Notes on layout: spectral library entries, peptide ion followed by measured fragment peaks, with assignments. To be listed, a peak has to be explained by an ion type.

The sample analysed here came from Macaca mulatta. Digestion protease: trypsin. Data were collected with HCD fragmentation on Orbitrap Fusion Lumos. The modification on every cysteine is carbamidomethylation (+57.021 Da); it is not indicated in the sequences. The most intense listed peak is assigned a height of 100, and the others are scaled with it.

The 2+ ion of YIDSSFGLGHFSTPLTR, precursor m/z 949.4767
- 175.119; 14 y1
- 249.160; 48 a2
- 277.155; 25 b2
- 392.184; 15 b3
- 486.307; 53 y4
- 587.354; 17 y5
- 674.390; 39 y6
- 753.893; 25 y14++
- 811.399; 26 y15++
- 811.902; 30 b15++
- 821.455; 58 y7
- 940.475; 16 p-H2O++
- 958.505; 29 y8
- 1015.535; 100 y9
- 1128.633; 17 y10
- 1185.639; 71 y11
- 1332.708; 42 y12
- 1419.734; 17 y13
- 1506.775; 25 y14
- 1621.799; 38 y15
Match probability: 0.99